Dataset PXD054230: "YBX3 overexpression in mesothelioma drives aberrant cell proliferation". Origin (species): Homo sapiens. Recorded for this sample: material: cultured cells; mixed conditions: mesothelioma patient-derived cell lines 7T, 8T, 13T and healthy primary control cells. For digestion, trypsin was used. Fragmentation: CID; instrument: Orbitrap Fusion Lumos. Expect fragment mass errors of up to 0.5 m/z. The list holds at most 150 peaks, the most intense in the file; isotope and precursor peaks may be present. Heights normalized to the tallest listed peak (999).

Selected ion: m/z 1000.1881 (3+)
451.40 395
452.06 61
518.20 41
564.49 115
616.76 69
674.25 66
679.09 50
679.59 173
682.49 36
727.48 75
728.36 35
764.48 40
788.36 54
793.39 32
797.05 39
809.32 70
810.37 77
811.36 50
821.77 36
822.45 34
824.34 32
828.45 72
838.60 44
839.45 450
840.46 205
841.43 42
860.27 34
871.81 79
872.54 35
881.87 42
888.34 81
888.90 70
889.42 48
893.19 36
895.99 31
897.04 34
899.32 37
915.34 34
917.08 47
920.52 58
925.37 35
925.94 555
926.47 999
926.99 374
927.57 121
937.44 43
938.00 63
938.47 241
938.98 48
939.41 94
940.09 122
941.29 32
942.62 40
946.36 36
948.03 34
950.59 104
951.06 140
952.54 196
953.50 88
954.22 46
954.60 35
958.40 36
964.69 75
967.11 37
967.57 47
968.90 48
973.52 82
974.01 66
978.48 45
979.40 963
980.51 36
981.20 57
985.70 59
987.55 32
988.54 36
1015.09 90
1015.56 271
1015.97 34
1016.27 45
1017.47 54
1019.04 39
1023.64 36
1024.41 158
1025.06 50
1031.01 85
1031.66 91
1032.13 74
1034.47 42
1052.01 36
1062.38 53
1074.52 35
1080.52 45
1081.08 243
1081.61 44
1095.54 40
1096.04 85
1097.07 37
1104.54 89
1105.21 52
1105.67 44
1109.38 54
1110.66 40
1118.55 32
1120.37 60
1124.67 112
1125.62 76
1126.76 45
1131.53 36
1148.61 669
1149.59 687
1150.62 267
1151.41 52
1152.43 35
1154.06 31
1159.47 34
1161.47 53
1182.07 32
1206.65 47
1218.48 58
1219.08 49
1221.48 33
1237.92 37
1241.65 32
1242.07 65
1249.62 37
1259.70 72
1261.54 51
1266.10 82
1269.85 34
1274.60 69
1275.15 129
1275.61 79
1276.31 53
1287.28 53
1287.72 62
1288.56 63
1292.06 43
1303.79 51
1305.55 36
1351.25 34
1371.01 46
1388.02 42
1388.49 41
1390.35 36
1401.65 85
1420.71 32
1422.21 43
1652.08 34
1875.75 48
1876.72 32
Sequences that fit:
- YLLQYQEPIPC[Carbamidomethyl]EQLVTALC[Carbamidomethyl]DIK[TMTpro], probability 90%
Formula: C129[13C]7H217N29[15N]2O40S2
Error: -3.0 ppm
Share of listed intensity explained: 39%
Bond coverage: 11 of 21
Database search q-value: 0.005
Protein: Proteasome subunit alpha type-4 (PSMA4, P25789)
Protein positions: 97-118
Taxon: Homo sapiens
Neutral mass: 2997.542 Da
Order not fixed by the main ion series: Y1-Q6, P8-I9, P10-L14
Matched peaks: 926.47 -> y13++, 979.40 -> b16-H2O++, 1148.61 -> b9+, 839.45 -> y4+, 451.40 -> y1+, 938.47 -> b7+, 840.46 -> y4+ 13C, 952.54 -> y5+, 679.59 -> y3+, 1024.41 -> b17++, 564.49 -> y2+, 1124.67 -> y7+, 1015.09 -> b17-H2O++, 953.50 -> y5+ 13C, 1096.04 -> y16++, 1031.01 -> y15++, 1266.10 -> b21-H2O++ or b21-NH3++, 973.52 -> y14-H2O++, 888.34 -> b14++, 1125.62 -> y7+ 13C, 920.52 -> b7-H2O+, 1023.64 -> y6+